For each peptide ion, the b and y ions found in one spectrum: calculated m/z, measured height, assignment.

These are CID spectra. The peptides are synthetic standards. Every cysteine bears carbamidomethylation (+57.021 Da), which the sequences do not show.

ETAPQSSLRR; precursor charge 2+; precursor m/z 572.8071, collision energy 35
175.12 9 y1
422.24 26 y7²⁺
457.76 9 y8²⁺
508.29 100 y9²⁺
970.50 9 b9

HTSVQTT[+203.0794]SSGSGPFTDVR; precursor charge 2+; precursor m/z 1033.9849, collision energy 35
326.15 7 b3
389.21 9 y3
425.21 23 b4
468.23 1 y9²⁺
490.26 12 y4
553.27 25 b5
555.26 7 y11²⁺
637.33 5 y5
654.32 12 b6
667.30 2 b12²⁺
715.82 4 b13²⁺
734.38 26 y6
789.36 1 b14²⁺
791.40 33 y7
821.88 7 y14²⁺
871.42 1 y15²⁺
878.44 26 y8
914.93 100 y16²⁺
935.46 58 y9
946.93 2 b17²⁺
958.45 6 b7
965.46 8 y17²⁺
1022.49 36 y10
1109.52 46 y11
1132.51 2 b9
1189.53 9 b10
1276.57 8 b11
1333.59 5 b12
1413.65 10 y12
1514.70 18 y13
1577.71 3 b14
1642.76 19 y14
1678.76 2 b15
1741.82 9 y15
1793.78 47 b16
1828.86 36 y16
1892.85 14 b17

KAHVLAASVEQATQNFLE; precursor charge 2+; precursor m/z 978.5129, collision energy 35
337.20 1 b3
436.27 2 b4
503.79 1 b10²⁺
522.26 2 y4
549.35 4 b5
567.82 1 b11²⁺
620.39 5 b6
650.31 3 y5
653.86 2 b13²⁺
691.42 11 b7
717.89 3 b14²⁺
751.36 5 y6
774.91 10 b15²⁺
778.46 6 b8
822.40 5 y7
848.44 44 b16²⁺
877.53 11 b9
878.95 6 y16²⁺
904.99 100 b17²⁺
914.47 8 y17²⁺
950.46 8 y8
1006.57 10 b10
1079.50 5 y9
1134.63 8 b11
1178.57 1 y10
1205.66 10 b12
1265.60 3 y11
1306.71 6 b13
1336.64 3 y12
1407.68 2 y13
1434.77 7 b14
1520.76 2 y14
1548.81 1 b15
1756.89 1 y16

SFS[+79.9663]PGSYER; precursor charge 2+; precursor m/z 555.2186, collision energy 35
175.12 6 y1
235.11 49 b2
304.16 16 y2
354.67 11 y6²⁺
402.11 33 b3
438.17 12 y7²⁺
467.22 18 y3
499.16 12 b4
511.70 8 y8²⁺
611.28 10 y5
643.21 2 b6
708.33 100 y6
875.33 60 y7
935.32 1 b8

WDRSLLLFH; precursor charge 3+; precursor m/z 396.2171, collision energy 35
156.08 17 y1
208.62 4 y3²⁺
265.16 17 y4²⁺
303.15 15 y2
321.70 3 y5²⁺
329.67 10 b5²⁺
386.21 11 b6²⁺
416.23 44 y3
443.27 9 y7²⁺
458.21 1 b3
500.78 100 y8²⁺
529.31 47 y4
545.25 1 b4
642.40 6 y5
658.33 7 b5
771.41 1 b6

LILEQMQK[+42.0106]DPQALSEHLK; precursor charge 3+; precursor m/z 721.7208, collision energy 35
227.18 5 b2
340.26 3 b3
397.26 1 y3
399.23 1 y7²⁺
469.30 3 b4
511.79 14 y9²⁺
526.30 1 y4
569.30 6 y10²⁺
597.36 3 b5
613.33 7 y5
654.35 6 y11²⁺
683.86 5 b11²⁺
775.92 2 b13²⁺
783.90 17 y13²⁺
797.45 4 y7
819.43 1 b14²⁺
847.93 20 y14²⁺
856.46 3 b7
883.95 1 b15²⁺
912.45 35 y15²⁺
952.48 1 b16²⁺
968.99 100 y16²⁺
1009.02 3 b17²⁺
1022.56 6 y9
1025.54 3 y17²⁺
1026.57 4 b8
1137.59 1 y10
1141.59 7 b9

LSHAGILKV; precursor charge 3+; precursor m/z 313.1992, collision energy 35
118.09 2 y1
180.14 1 y3²⁺
236.68 2 y4²⁺
246.18 2 y2
290.17 2 b6²⁺
300.71 3 y6²⁺
338.18 3 b3
359.27 14 y3
369.24 3 y7²⁺
410.76 2 b8²⁺
412.75 100 y8²⁺
466.24 5 b5
472.35 2 y4
529.37 3 y5
579.32 2 b6
600.41 2 y6

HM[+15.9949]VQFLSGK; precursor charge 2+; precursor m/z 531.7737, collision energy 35
204.13 24 y2
285.10 24 b2
291.17 31 y3
340.19 1 y6²⁺
384.17 6 b3
386.69 2 b6²⁺
404.25 9 y4
430.21 2 b7²⁺
458.72 1 b8²⁺
463.24 9 y8²⁺
512.23 9 b4
551.32 14 y5
659.30 10 b5
679.38 19 y6
772.38 29 b6
778.45 100 y7
859.41 16 b7
916.43 8 b8
925.48 65 y8

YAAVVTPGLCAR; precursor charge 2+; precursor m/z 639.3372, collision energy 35
235.11 11 b2
246.16 1 y2
306.14 18 b3
337.18 2 y6²⁺
405.21 35 b4
406.19 7 y3
437.23 2 y8²⁺
486.77 2 y9²⁺
504.28 44 b5
519.27 4 y4
522.29 9 y10²⁺
576.29 4 y5
605.33 35 b6
673.35 76 y6
702.38 2 b7
759.40 2 b8
774.39 100 y7
872.49 5 b9
873.46 88 y8
972.53 14 y9
1043.57 7 y10
1103.56 4 b11

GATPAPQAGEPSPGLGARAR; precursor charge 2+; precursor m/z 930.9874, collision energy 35
398.20 2 b5
491.28 9 y10²⁺
495.26 2 b6
530.32 2 y5
584.32 2 y12²⁺
619.83 4 y13²⁺
623.31 3 b7
643.40 2 y6
683.86 2 y14²⁺
694.35 7 b8
700.42 2 y7
732.39 40 y15²⁺
751.37 1 b9
767.91 4 y16²⁺
797.47 13 y8
808.41 8 b18²⁺
816.43 88 y17²⁺
843.93 1 b19²⁺
866.96 14 y18²⁺
880.42 17 b10
884.51 1 y9
902.48 3 y19²⁺
981.56 100 y10
1064.50 3 b12
1110.60 2 y11
1167.62 8 y12
1218.57 1 b14
1238.66 4 y13
1331.66 2 b15
1463.77 5 y15
1615.82 6 b18
1686.86 8 b19

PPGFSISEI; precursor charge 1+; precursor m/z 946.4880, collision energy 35
348.18 2 y3
399.20 27 b4
461.26 2 y4
486.23 21 b5
548.29 3 y5
599.32 24 b6
686.35 23 b7
695.36 1 y6
752.38 3 y7
815.39 100 b8
849.44 61 y8